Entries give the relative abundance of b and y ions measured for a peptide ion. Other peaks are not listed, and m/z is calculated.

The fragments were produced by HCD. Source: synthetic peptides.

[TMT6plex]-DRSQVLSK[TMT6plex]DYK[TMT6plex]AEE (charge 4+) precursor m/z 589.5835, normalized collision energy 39
• 148.0604 169 y_1
• 251.1528 361 b_2^2
• 294.6688 145 b_3^2
• 345.1971 675 b_1
• 358.6981 217 b_4^2
• 408.2323 133 b_5^2
• 458.2820 84 b_8^3
• 464.7743 133 b_6^2
• 496.6243 1000 b_9^3
• 501.2982 84 b_2
• 508.2903 84 b_7^2
• 550.9787 48 b_10^3
• 588.3303 289 b_3
• 670.8768 120 y_7^2
• 671.0457 133 y_13^3
• 705.3980 277 y_4
• 714.3928 626 y_8^2
• 744.4327 398 b_9^2
• 770.9348 542 y_9^2
• 815.4573 72 b_5
• 820.4690 145 y_10^2
• 825.9644 181 b_10^2
• 868.4614 410 y_5
• 884.4983 84 y_11^2
• 928.0143 84 y_12^2
• 928.5413 120 b_6
• 983.4883 157 y_6

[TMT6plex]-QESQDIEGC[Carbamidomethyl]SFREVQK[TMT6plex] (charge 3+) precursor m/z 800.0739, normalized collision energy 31
• 120.0811 20 imm(F)
• 358.2288 170 b_1
• 376.2757 290 y_1
• 487.2714 140 b_2
• 504.3343 150 y_2
• 518.3110 30 y_6^2
• 561.8271 20 y_7^2
• 603.4027 110 y_3
• 641.8424 20 y_8^2
• 670.3531 510 y_9^2
• 702.3620 80 b_4
• 732.4453 90 y_4
• 734.8745 40 y_10^2
• 791.4164 1000 y_11^2
• 817.3889 550 b_5
• 833.8882 70 b_12^2
• 848.9299 60 y_12^2
• 898.4095 70 b_13^2
• 912.9592 50 y_13^2
• 930.4730 100 b_6
• 947.9438 50 b_14^2
• 956.4752 220 y_14^2
• 1011.9731 120 b_15^2
• 1020.9965 300 y_15^2
• 1059.5156 250 b_7
• 1116.5371 40 b_8
• 1276.5677 40 b_9

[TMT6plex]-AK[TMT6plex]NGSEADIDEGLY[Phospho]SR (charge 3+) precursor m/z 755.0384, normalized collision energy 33
• 175.1190 150 y_1
• 262.1510 40 y_2
• 301.2073 40 b_1
• 329.7362 40 b_2^2
• 386.7577 70 b_3^2
• 415.2684 60 b_4^2
• 458.7845 80 b_5^2
• 505.1806 40 y_3
• 523.3057 350 b_6^2
• 558.8243 170 b_7^2
• 616.3378 1000 b_8^2
• 618.2647 30 y_4
• 672.8798 370 b_9^2
• 675.2862 270 y_5
• 730.3933 930 b_10^2
• 794.9146 260 b_11^2
• 804.3287 220 y_6
• 823.4253 180 b_12^2
• 879.9673 90 b_13^2
• 919.3557 230 y_7
• 981.9540 40 y_15^2
• 1001.4822 40 b_14^2
• 1032.4398 180 y_8
• 1044.9982 130 b_15^2
• 1147.4667 50 y_9
• 1218.5038 50 y_10
• 1347.5464 20 y_11

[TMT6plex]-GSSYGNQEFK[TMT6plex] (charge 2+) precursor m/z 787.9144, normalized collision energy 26
• 287.1917 290 b_1
• 374.2237 300 b_2
• 376.2757 760 y_1
• 461.2557 350 b_3
• 523.3442 1000 y_2
• 624.3190 520 b_4
• 652.3867 290 y_3
• 681.3405 190 b_5
• 780.4453 190 y_4
• 795.3834 300 b_6
• 894.4882 130 y_5
• 923.4420 330 b_7
• 951.5097 520 y_6
• 1052.4846 970 b_8
• 1114.5730 250 y_7
• 1199.5530 480 b_9
• 1201.6051 340 y_8
• 1288.6371 170 y_9

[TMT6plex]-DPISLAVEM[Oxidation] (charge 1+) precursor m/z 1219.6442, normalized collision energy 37
• 166.0532 20 y_1
• 295.0958 20 y_2
• 345.1971 1000 b_1
• 442.2499 260 b_2
• 555.3340 360 b_3
• 642.3660 710 b_4
• 755.4501 520 b_5
• 826.4872 670 b_6
• 925.5556 200 b_7
• 1054.5981 60 b_8

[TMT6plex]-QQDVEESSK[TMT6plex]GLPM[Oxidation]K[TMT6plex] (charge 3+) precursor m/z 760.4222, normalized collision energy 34
• 310.6856 88 y_3^2
• 358.2288 676 b_1
• 376.2757 544 y_1
• 486.2874 221 b_2
• 523.3112 29 y_2
• 574.3673 44 y_6^2
• 601.3143 1000 b_3
• 617.8833 59 y_7^2
• 620.3639 412 y_3
• 661.3994 88 y_8^2
• 700.3827 191 b_4
• 725.9207 44 y_9^2
• 745.3986 309 b_9^2
• 773.9093 574 b_10^2
• 790.4694 88 y_5
• 829.4253 191 b_5
• 830.4514 897 b_11^2
• 839.9761 118 y_11^2
• 878.9777 29 b_12^2
• 897.4896 29 y_12^2
• 958.4679 162 b_6
• 961.5189 59 y_13^2
• 1045.4999 59 b_7
• 1132.5320 29 b_8

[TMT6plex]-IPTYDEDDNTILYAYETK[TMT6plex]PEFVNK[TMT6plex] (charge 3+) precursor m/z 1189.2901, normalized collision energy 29
• 343.2543 1000 b_1
• 376.2757 240 y_1
• 490.3187 80 y_2
• 541.3547 50 b_3
• 589.3871 80 y_3
• 660.4080 40 y_7^2
• 704.4180 40 b_4
• 710.9318 170 y_8^2
• 736.4555 60 y_4
• 775.4531 70 y_9^2
• 819.4450 150 b_5
• 856.9848 160 y_10^2
• 892.5034 130 y_11^2
• 948.4876 50 b_6
• 962.5508 720 y_6
• 974.0350 210 y_12^2
• 1030.5770 200 y_13^2
• 1063.5145 110 b_7
• 1087.1191 40 y_14^2
• 1178.5415 120 b_8
• 1194.6644 150 y_16^2
• 1252.1779 160 y_17^2
• 1302.6597 380 b_18^2
• 1309.6913 80 y_18^2
• 1374.2126 120 y_19^2
• 1393.6321 70 b_10
• 1420.8564 120 y_8
• 1431.7261 50 y_20^2
• 1506.7162 80 b_11
• 1538.7758 70 b_22^2
• 1549.8990 80 y_9
• 1595.7972 40 b_23^2
• 1612.3080 480 y_23^2
• 1619.8002 70 b_12
• 1712.9624 100 y_10
• 1783.9995 100 y_11
• 1947.0627 60 y_12

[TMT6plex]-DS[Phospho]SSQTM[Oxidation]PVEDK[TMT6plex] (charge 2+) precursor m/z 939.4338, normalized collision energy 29
• 345.1971 410 b_1
• 376.2757 1000 y_1
• 491.3027 250 y_2
• 512.1955 200 b_2
• 620.3453 210 y_3
• 686.2596 60 b_4
• 816.4664 710 y_5
• 915.3658 50 b_6
• 963.5018 60 y_6
• 1062.4012 80 b_7
• 1064.5496 90 y_7
• 1366.6721 130 y_10
• 1387.5649 70 b_10
• 1502.5919 80 b_11
• 1533.6705 50 y_11

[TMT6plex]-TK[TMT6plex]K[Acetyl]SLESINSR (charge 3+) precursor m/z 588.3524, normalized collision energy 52
• 175.1190 1000 y_1
• 262.1510 310 y_2
• 331.2179 290 b_1
• 344.7415 150 b_2^2
• 376.1939 170 y_3
• 429.7943 300 b_3^2
• 473.3103 640 b_4^2
• 489.2780 150 y_4
• 529.8524 220 b_5^2
• 576.3100 430 y_5
• 594.3737 320 b_6^2
• 637.8896 70 b_7^2
• 688.4758 40 b_2
• 705.3526 120 y_6
• 818.4366 70 y_7
• 858.5813 30 b_3
• 905.4687 130 y_8
• 945.6133 30 b_4
• 1075.5742 70 y_9